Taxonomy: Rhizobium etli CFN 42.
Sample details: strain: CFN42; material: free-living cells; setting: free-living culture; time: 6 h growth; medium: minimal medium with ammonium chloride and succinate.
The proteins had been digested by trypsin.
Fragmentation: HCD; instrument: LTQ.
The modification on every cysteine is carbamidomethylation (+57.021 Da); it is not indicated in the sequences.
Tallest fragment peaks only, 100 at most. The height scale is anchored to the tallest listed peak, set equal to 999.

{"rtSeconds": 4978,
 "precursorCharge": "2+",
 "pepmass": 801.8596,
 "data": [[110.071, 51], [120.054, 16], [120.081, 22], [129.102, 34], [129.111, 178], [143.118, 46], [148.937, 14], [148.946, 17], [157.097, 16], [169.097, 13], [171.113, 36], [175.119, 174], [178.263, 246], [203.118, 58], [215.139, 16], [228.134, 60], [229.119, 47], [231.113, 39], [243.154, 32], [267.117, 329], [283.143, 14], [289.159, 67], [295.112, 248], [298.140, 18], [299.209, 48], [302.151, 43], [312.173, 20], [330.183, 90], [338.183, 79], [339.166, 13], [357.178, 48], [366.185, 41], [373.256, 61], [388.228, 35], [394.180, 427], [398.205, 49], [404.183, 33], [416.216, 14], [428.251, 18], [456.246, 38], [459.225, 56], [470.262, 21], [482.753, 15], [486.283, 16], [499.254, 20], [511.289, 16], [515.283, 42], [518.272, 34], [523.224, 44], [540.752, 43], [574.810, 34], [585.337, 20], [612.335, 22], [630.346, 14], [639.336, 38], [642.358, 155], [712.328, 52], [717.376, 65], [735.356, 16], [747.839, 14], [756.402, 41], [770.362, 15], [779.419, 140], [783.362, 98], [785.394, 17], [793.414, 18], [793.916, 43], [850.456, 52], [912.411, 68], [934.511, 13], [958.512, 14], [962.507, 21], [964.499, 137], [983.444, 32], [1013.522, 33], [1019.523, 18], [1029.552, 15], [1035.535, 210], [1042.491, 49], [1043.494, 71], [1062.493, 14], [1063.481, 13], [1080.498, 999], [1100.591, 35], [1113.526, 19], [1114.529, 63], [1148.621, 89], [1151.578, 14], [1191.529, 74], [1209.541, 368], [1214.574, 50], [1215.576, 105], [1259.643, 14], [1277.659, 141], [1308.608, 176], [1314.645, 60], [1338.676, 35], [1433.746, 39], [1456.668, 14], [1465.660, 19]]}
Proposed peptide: M[Oxidation]FVEPAEASSAEYR
Estimated confidence: confident
Modified residues: oxidation on M1
Elemental formula: C69H103N17O25S
Calculated monoisotopic mass: 1601.7032 Da
Organism: Rhizobium etli
Annotated peaks:
175.12	y1
338.18	y2
712.33	y6
783.36	y7
912.41	y8
983.44	y9
1080.50	y10
540.75	y10++
1209.54	y11
1308.61	y12
295.11	b2
394.18	b3
523.22	b4
1062.49	y10-H2O
1063.48	y10-NH3
1191.53	y11-H2O
231.11	b2-CH4SO
330.18	b3-CH4SO
459.23	b4-CH4SO
267.12	a2
366.19	a3
169.10	int(PA)
229.12	int(VE)
298.14	int(EPA)
120.08	immonium F
Likely interfering peptide: AVGVEIANAHGPDVVR [z=2] - b2 171.11, b3 228.13, y3 373.26, b5 456.25, y5 585.34, y6 642.36, y7 779.42, y8 850.46, b10 962.51, y9 964.50, b11 1019.52, y10 1035.54, y11 1148.62, y12 1277.66, y14 1433.75